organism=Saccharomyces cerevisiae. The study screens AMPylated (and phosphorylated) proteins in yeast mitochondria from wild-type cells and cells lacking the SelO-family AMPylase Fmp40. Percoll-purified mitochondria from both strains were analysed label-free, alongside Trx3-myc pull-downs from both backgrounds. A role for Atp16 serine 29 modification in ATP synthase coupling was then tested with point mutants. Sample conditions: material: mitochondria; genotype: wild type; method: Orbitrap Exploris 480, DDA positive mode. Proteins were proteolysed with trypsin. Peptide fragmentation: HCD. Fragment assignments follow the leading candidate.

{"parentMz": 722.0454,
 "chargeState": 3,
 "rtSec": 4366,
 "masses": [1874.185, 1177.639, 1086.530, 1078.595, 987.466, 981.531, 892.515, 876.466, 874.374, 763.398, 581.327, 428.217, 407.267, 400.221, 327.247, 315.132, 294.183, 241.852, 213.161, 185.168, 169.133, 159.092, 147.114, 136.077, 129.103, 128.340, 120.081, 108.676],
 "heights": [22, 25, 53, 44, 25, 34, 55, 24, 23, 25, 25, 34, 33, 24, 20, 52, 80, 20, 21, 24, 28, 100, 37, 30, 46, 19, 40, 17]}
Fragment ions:
- y1, 147.114
- y2, 294.183
- y3, 407.267
- y8, 892.515
- y9, 1078.595
- b4, 428.217
- b9, 987.466
- b10, 1086.530
- y1-18, 129.103
- a4, 400.221
- internal LV-28, 185.168
- internal LV, 213.161
- internal GEQ, 315.132
- Imm-F, 120.081
- Imm-Y, 136.077
- Imm-W, 159.092
Likeliest peptide: IGEQTHYTGVWN[Deamidated]GLVTIFK
Certainty: 80%
Also possible: anything else, probability 20%
Measured neutral mass: 2163.114 Da